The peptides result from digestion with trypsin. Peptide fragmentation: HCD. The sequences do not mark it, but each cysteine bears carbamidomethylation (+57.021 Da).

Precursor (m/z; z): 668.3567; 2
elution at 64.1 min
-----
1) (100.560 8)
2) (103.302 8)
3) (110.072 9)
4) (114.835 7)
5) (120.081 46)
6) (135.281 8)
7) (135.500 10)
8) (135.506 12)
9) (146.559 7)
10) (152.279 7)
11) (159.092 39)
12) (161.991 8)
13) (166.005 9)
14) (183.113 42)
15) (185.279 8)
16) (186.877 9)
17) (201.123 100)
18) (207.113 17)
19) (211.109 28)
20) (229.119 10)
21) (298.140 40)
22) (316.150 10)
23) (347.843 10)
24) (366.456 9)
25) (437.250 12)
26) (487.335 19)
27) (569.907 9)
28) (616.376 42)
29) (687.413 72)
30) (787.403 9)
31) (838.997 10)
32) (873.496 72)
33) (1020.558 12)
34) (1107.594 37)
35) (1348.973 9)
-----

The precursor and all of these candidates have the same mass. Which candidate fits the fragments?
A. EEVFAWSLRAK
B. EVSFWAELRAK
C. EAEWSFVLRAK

B, EVSFWAELRAK. b and y ion matches: 1 for A, 9 for B and 1 for C.

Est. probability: 99%
What each peak is:
* 120.081 = imm(F)
* 159.092 = imm(W)
* 201.123 = a2+
* 211.109 = b2-H2O+
* 229.119 = b2+
* 298.140 = b3-H2O+
* 316.150 = b3+
* 437.250 = y7++
* 487.335 = y4+
* 616.376 = y5+
* 687.413 = y6+
* 873.496 = y7+
* 1020.558 = y8+
* 1107.594 = y9+